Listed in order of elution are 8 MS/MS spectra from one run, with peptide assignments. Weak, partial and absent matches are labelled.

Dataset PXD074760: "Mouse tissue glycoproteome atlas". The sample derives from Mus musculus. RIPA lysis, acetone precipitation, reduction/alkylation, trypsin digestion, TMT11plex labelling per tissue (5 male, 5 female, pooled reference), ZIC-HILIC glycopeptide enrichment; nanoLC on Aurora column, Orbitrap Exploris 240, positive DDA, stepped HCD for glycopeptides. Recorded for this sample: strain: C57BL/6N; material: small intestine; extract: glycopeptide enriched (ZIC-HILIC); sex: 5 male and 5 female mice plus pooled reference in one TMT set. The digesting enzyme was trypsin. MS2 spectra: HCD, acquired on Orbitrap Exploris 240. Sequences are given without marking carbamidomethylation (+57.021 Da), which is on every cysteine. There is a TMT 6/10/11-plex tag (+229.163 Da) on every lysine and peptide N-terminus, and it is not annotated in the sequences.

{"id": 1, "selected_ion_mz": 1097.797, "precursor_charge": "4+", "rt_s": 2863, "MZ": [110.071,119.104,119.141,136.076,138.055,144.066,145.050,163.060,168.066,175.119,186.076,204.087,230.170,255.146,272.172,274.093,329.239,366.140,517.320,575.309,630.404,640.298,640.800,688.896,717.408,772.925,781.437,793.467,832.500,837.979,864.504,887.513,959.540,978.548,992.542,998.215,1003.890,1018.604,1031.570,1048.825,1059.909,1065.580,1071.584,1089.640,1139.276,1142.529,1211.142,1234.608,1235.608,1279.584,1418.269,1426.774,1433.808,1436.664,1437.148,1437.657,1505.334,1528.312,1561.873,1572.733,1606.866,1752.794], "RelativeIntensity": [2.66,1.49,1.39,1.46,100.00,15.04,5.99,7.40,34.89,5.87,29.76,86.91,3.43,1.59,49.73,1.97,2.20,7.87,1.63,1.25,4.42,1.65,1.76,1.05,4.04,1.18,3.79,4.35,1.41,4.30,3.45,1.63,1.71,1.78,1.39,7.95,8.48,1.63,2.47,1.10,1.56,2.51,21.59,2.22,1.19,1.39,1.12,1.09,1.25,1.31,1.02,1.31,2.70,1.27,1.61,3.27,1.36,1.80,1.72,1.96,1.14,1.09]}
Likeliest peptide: VSTLYANNGSVLQGSTVASVYHKR plus an N-glycan near 1379 Da; its composition is open
ID confidence: 90%
Precursor neutral mass: 4387.159 Da
Explained peaks: 110.07 = H immonium | 136.08 = Y immonium | 138.06 = oxonium HexNAc fragment | 144.07 = oxonium HexNAc fragment | 168.07 = oxonium HexNAc-2H2O | 175.12 = y1 | 186.08 = oxonium HexNAc-H2O | 204.09 = oxonium HexNAc | 230.17 = intact tag | 329.24 = b1 | 366.14 = oxonium HexHexNAc | 517.32 = b3 | 630.40 = b4 | 688.90 = y10 2+ | 717.41 = y11 2+ | 772.93 = y12-NH3 2+ | 781.44 = y12 2+ | 793.47 = b5 | 832.50 = y4 | 837.98 = y13 2+ | 864.50 = b6 | 887.51 = y14 2+ | 959.54 = y16 2+ | 978.55 = b7 | 1003.89 = Y0 3+ | 1018.60 = y6 | 1071.58 = Y1 3+ | 1089.64 = y7 | 1139.28 = Y2 3+ | 1418.27 = b23 2+ | 1433.81 = y11 | 1505.33 = Y0 2+ | 1561.87 = y12 | 1606.87 = Y1 2+

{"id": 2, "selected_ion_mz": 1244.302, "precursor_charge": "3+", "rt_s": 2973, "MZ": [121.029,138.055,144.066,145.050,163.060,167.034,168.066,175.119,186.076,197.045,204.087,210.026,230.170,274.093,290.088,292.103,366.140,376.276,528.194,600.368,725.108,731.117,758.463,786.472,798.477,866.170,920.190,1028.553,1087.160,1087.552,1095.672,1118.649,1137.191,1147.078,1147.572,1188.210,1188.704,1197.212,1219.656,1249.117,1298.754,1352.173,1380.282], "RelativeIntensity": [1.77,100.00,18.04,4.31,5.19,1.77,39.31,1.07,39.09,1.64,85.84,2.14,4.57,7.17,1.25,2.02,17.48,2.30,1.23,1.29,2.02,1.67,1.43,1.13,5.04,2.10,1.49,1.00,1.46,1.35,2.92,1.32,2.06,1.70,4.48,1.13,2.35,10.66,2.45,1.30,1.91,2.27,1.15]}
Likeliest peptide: no reliable match
Precursor neutral mass: 3729.884 Da

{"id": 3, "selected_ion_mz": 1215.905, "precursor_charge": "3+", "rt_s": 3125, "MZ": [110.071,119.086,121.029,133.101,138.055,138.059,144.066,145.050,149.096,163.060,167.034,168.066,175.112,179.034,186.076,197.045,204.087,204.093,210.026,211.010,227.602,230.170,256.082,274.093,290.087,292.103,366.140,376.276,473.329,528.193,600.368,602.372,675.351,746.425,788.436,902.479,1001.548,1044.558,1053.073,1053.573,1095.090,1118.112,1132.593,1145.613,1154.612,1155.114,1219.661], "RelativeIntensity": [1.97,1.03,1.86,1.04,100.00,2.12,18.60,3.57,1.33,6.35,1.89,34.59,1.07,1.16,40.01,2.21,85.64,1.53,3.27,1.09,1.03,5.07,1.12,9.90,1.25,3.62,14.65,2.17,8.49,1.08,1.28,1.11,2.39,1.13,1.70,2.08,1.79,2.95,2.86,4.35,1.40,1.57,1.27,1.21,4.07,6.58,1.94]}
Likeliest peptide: DSSGVINVMLNGSEPK, glycosylated (about 1541 Da of glycan, composition uncertain)
ID confidence: 90%
Precursor neutral mass: 3644.693 Da
Explained peaks: 138.06 = oxonium HexNAc fragment | 144.07 = oxonium HexNAc fragment | 168.07 = oxonium HexNAc-2H2O | 186.08 = oxonium HexNAc-H2O | 204.09 = oxonium HexNAc | 230.17 = intact tag | 366.14 = oxonium HexHexNAc | 376.28 = y1 | 473.33 = y2 | 528.19 = oxonium Hex2HexNAc | 602.37 = y3 | 675.35 = b5 | 746.43 = y5 | 788.44 = b6 | 902.48 = b7 | 1001.55 = b8 | 1053.07 = Y0 2+ | 1053.57 = Y0 2+ isotope | 1132.59 = b9 | 1154.61 = Y1 2+ | 1155.11 = Y1 2+ isotope

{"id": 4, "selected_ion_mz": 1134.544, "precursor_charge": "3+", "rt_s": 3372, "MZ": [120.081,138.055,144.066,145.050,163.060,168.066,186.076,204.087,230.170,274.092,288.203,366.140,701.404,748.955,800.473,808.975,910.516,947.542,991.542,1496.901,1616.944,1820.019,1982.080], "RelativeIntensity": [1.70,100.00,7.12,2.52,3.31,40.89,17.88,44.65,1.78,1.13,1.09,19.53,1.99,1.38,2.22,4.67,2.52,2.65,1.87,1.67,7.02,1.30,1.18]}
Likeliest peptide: unknown
Precursor neutral mass: 3400.610 Da

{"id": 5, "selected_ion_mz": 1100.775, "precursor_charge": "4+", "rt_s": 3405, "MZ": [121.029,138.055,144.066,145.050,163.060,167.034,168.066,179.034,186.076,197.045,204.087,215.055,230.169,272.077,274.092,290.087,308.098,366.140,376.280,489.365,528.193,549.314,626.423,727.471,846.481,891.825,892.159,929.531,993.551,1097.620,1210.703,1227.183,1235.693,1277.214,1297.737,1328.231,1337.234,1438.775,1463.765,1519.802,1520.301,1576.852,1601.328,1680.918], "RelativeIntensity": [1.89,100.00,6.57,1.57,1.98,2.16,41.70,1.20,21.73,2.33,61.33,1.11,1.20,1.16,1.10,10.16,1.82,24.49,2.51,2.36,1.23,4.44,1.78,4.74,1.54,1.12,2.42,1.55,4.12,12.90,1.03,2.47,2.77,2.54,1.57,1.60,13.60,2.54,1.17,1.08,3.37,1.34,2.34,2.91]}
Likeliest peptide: VNLSFPSAQSLPASDTHLK with an N-glycan of about 1930 Da, composition not settled
ID confidence: 90%
Precursor neutral mass: 4399.071 Da
Explained peaks: 138.06 = oxonium HexNAc fragment | 144.07 = oxonium HexNAc fragment | 168.07 = oxonium HexNAc-2H2O | 186.08 = oxonium HexNAc-H2O | 204.09 = oxonium HexNAc | 290.09 = oxonium NeuGc-H2O | 308.10 = oxonium NeuGc | 366.14 = oxonium HexHexNAc | 376.28 = y1 | 489.37 = y2 | 528.19 = oxonium Hex2HexNAc | 549.31 = y8 2+ | 626.42 = y3 | 727.47 = y4 | 891.83 = Y1 3+ | 892.16 = Y1 3+ isotope | 929.53 = y6 | 1097.62 = y8 | 1210.70 = y9 | 1235.69 = Y0 2+ | 1297.74 = y10 | 1337.23 = Y1 2+ | 1438.78 = Y2 2+ | 1519.80 = Y3 2+ | 1520.30 = Y3 2+ isotope | 1680.92 = y14

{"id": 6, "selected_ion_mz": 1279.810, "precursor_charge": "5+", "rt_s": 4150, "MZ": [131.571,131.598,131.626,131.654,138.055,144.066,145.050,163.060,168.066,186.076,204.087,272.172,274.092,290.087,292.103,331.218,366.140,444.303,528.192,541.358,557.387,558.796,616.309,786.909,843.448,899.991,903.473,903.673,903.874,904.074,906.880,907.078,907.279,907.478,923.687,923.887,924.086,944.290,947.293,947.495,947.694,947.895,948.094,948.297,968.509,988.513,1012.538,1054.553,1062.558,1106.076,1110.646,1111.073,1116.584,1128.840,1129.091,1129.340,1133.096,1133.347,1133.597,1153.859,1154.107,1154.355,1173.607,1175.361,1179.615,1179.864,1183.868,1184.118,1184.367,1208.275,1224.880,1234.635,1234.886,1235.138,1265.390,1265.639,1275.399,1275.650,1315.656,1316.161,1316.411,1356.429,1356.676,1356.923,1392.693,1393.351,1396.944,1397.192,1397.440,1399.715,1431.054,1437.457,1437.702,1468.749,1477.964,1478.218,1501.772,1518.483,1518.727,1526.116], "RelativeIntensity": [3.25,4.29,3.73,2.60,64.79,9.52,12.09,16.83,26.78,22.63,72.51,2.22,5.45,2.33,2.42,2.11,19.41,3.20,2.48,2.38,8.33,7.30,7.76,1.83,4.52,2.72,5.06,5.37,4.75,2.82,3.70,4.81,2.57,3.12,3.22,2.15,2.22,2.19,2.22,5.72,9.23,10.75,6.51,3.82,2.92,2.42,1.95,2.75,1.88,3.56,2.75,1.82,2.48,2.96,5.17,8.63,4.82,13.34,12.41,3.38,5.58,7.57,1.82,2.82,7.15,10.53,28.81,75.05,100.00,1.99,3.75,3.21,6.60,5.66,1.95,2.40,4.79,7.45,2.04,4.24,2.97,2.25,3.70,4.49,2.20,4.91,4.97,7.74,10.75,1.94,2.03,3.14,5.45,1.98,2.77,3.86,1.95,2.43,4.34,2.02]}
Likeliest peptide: TILPAAAQDVYYRDEIGNVSTSHLLILDDSVEMEIRPR plus an N-glycan near 1865 Da; its composition is open, taking the precursor as the M+1 isotope peak
ID confidence: 90%
Precursor neutral mass: 6394.014 Da
Explained peaks: 138.06 = oxonium HexNAc fragment | 144.07 = oxonium HexNAc fragment | 168.07 = oxonium HexNAc-2H2O | 186.08 = oxonium HexNAc-H2O | 204.09 = oxonium HexNAc | 272.17 = y2 | 331.22 = b1 | 366.14 = oxonium HexHexNAc | 444.30 = b2 | 528.19 = oxonium Hex2HexNAc | 541.36 = y4 | 557.39 = b3 | 558.80 = y9 2+ | 616.31 = y10 2+ | 786.91 = y13 2+ | 843.45 = y14 2+ | 899.99 = y15 2+ | 947.29 = Y1 5+ | 947.50 = Y1 5+ isotope | 947.69 = Y1 5+ 2nd isotope | 947.90 = Y1 5+ 3rd isotope | 968.51 = b15 2+ | 1062.56 = y18 2+ | 1106.08 = y19 2+ | 1110.65 = b9 | 1116.58 = y9 | 1133.10 = Y0 4+ | 1133.35 = Y0 4+ isotope | 1133.60 = Y0 4+ 2nd isotope | 1183.87 = Y1 4+ | 1184.12 = Y1 4+ isotope | 1184.37 = Y1 4+ 2nd isotope | 1234.64 = Y2 4+ | 1234.89 = Y2 4+ isotope | 1235.14 = Y2 4+ 2nd isotope | 1315.66 = Y4 4+

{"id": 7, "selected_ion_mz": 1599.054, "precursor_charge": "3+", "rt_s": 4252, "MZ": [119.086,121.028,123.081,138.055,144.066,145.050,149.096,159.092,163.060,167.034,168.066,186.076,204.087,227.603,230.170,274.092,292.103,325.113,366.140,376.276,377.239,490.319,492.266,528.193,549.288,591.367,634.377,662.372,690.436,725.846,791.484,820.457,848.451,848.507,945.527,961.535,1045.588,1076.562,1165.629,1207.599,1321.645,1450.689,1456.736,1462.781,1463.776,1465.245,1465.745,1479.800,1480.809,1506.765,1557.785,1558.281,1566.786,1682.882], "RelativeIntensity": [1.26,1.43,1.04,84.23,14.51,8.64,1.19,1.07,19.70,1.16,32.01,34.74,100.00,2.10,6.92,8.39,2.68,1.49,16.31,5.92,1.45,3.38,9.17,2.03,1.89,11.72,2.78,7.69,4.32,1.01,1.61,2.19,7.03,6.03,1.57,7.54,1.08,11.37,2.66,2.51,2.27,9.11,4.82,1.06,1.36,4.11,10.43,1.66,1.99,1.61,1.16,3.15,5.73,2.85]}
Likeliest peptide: FDGLWIDMNEPSSFVNGTVTNK with an N-glycan of about 1865 Da, composition not settled, taking the precursor as the M+1 isotope peak
ID confidence: 90%
Precursor neutral mass: 4794.140 Da
Explained peaks: 138.06 = oxonium HexNAc fragment | 144.07 = oxonium HexNAc fragment | 159.09 = W immonium | 168.07 = oxonium HexNAc-2H2O | 186.08 = oxonium HexNAc-H2O | 204.09 = oxonium HexNAc | 230.17 = intact tag | 366.14 = oxonium HexHexNAc | 376.28 = y1 | 377.24 = b1 | 490.32 = y2 | 492.27 = b2 | 528.19 = oxonium Hex2HexNAc | 549.29 = b3 | 591.37 = y3 | 634.38 = a4 | 662.37 = b4 | 690.44 = y4 | 791.48 = y5 | 820.46 = a5 | 848.45 = b5 | 848.51 = y6 | 945.53 = y7-NH3 | 961.54 = b6 | 1076.56 = b7 | 1207.60 = b8 | 1321.65 = b9 | 1450.69 = b10 | 1462.78 = y12-NH3 | 1463.78 = y12-NH3 isotope | 1465.25 = Y0 2+ | 1465.75 = Y0 2+ isotope | 1479.80 = y12 | 1480.81 = y12 isotope | 1566.79 = Y1 2+

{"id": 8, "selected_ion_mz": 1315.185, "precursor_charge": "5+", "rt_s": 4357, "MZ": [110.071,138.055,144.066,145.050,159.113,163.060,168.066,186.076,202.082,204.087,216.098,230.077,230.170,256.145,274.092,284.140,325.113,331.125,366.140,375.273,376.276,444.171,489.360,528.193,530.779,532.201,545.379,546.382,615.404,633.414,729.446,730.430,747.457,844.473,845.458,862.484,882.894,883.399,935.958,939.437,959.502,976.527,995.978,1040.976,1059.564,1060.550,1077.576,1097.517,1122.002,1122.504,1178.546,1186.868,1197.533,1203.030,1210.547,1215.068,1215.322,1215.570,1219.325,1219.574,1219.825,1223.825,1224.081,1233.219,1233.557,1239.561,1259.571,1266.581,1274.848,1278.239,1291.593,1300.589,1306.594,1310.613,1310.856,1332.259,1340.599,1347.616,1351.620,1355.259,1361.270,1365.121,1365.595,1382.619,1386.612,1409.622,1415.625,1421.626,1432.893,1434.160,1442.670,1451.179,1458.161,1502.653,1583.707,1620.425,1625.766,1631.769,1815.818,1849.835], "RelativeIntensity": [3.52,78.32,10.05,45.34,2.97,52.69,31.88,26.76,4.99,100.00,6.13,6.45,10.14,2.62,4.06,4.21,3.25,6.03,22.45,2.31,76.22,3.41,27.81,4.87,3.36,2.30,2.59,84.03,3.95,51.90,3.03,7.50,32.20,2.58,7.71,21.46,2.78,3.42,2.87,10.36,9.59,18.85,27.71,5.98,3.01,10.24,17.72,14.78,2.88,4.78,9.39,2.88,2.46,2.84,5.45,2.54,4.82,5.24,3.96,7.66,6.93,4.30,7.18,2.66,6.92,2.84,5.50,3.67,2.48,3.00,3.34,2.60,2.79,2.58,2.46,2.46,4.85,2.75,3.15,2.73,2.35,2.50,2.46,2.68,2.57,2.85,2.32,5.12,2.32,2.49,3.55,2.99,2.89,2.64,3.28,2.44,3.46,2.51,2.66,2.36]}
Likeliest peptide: unidentified
Precursor neutral mass: 6570.889 Da